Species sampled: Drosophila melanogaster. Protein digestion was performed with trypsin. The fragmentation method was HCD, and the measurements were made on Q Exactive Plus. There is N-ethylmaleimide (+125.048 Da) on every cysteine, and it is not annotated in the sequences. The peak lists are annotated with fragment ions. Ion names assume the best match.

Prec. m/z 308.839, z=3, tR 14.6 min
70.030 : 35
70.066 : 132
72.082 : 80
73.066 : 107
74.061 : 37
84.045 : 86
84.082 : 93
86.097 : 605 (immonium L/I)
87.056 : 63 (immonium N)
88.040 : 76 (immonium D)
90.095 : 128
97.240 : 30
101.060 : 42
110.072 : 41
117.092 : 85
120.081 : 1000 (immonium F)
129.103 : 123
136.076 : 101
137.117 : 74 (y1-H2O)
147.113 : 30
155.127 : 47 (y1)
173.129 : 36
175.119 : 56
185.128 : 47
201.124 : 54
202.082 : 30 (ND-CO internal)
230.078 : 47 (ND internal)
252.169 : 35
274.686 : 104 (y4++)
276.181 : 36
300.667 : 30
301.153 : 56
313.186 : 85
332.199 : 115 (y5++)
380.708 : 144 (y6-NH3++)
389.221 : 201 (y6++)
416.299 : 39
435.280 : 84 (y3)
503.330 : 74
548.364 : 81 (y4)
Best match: FNDLNR(+10)K(+8) - firm, 98%
PTMs: a heavy SILAC label on R6 and a heavy SILAC label on K7; Intensity explained: 61%; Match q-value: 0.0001; Protein match: Eukaryotic translation initiation factor 3 subunit L (eIF3l, Q9VTU4); Protein positions: 527-533; Organism: Drosophila melanogaster; Neutral mass: 923.495 Da